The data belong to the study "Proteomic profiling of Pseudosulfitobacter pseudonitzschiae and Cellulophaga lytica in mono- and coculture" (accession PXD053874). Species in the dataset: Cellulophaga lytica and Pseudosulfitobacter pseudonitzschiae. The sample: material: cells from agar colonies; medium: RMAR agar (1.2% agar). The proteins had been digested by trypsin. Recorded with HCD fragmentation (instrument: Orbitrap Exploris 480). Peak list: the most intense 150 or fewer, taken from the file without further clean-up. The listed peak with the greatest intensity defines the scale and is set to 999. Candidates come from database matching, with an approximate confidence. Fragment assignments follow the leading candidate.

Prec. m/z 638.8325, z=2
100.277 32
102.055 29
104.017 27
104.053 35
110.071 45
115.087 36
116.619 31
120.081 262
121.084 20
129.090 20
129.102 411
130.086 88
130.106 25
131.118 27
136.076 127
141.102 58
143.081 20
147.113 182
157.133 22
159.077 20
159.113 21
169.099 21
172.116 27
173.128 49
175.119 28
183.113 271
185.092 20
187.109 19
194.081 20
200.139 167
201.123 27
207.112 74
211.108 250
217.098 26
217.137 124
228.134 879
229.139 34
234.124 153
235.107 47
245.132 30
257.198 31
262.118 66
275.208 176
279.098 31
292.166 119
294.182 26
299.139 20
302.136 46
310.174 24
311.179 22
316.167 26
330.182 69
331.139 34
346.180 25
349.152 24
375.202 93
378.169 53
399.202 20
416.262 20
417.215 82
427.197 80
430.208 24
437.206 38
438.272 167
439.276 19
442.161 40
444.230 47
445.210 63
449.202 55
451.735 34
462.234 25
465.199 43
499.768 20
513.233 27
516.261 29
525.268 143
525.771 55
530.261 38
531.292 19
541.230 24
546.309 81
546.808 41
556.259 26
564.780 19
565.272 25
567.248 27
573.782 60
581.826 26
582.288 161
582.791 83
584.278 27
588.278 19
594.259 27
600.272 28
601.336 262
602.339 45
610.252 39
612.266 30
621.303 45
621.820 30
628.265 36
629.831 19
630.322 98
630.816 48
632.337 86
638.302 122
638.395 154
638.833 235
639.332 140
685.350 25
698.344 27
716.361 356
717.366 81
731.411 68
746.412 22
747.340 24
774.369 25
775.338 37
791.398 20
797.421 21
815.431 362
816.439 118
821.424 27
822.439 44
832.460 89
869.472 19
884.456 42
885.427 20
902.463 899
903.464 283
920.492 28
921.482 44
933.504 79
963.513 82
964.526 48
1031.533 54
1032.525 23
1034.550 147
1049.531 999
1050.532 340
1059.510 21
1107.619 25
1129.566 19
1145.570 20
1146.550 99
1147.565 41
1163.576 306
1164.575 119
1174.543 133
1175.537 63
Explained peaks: 147.113: y1, 275.208: y2, 438.272: y3, 601.336: y4, 716.361: y5, 815.431: y6, 902.463: y7, 451.735: y7^2, 1049.531: y8, 525.268: y8^2, 1163.576: y9, 582.288: y9^2, 228.134: b2, 375.202: b3, 462.234: b4, 129.102: y1-H2O, 130.086: y1-NH3, 257.198: y2-H2O, 797.421: y6-H2O, 884.456: y7-H2O, 516.261: y8-H2O^2, 1145.570: y9-H2O, 1146.550: y9-NH3, 573.782: y9-NH3^2, 211.108: b2-NH3, 445.210: b4-NH3, 200.139: a2, 629.831: parent-H2O^2, 630.322: parent-NH3^2, 638.833: parent^2, 159.113: internal SV-CO, 169.099: internal SV-H2O, 187.109: internal SV, 207.112: internal FS-CO, 217.098: internal FS-H2O, 234.124: internal NF-CO, 235.107: internal FS, 262.118: internal NF, 279.098: internal DY, 292.166: internal YK, 302.136: internal SVD, 331.139: internal NFS-H2O, 349.152: internal NFS, 378.169: internal VDY, 442.161: internal DYY, 449.202: internal FSVD, 465.199: internal SVDY, 541.230: internal VDYY, 120.081: imm. F, 136.076: imm. Y, 121.084: imm. F iso1, 130.106: y1-H2O iso1, 229.139: b2 iso1, 439.276: y3 iso1, 525.771: y8^2 iso1, 582.791: y9^2 iso1, 602.339: y4 iso1, 639.332: parent^2 iso1, 717.366: y5 iso1, 816.439: y6 iso1, 903.464: y7 iso1, 1050.532: y8 iso1, 1164.575: y9 iso1
Candidate: LNFSVDYYKK [confident]
Modifications: none | Precursor error: +0.4 ppm | Intensity explained: 71% | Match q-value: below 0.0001 | Protein: TonB-dependent receptor plug (Celly_2352, F0RGW7) | Measured neutral mass: 1275.650 Da | Order not shown by the fragments: none